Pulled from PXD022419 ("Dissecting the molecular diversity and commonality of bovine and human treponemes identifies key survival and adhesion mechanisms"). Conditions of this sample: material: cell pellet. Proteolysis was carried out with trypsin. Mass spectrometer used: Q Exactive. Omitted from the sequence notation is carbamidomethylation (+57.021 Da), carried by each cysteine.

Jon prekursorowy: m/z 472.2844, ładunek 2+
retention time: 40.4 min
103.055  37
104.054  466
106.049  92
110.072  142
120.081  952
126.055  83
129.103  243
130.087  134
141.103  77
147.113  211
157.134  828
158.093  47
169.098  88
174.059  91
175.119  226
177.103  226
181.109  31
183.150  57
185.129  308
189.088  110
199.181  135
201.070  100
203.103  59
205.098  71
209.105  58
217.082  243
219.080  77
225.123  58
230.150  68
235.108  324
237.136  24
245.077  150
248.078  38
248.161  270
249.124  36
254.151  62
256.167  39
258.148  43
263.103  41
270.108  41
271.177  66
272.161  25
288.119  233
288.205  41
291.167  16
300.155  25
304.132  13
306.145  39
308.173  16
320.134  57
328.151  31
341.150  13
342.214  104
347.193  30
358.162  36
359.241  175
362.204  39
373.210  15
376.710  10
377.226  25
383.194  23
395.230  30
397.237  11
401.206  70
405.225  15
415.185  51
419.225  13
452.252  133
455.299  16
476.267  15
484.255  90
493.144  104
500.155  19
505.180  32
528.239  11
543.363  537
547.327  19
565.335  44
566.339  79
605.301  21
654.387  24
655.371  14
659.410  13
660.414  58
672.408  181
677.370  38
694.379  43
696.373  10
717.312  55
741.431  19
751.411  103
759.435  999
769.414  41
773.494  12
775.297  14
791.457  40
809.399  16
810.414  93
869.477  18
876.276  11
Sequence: ALSEAIALR (prob. 99%)
Elemental formula: C41H74N12O13
Explained intensity: 38%
Cleavages seen: 6 of 8
From protein: Pyruvate, phosphate dikinase (HMPREF9195_01616, A0AA87NSD1)
Location: 642-650
Order not shown by the fragments: A1-L2, A5-I6
Peak assignments: {"157.134": "a2", "158.093": "y1-NH3", "175.119": "y1", "185.129": "b2", "254.151": "b3-H2O", "256.167": "int AIA", "270.108": "int SEA-H2O", "271.177": "y2-NH3", "272.161": "b3", "288.119": "int SEA", "288.205": "y2", "342.214": "y3-NH3", "359.241": "y3", "373.210": "a4", "383.194": "b4-H2O", "401.206": "b4", "455.299": "y4-NH3", "543.363": "y5", "672.408": "y6", "741.431": "y7-H2O", "759.435": "y7"}
Looks chimeric with: MDELGFTK, charge 2, m/z 470.73; its peaks: y1 147.113, y2 248.161, y3 395.230, y4 452.252, y5 565.335, y6 694.379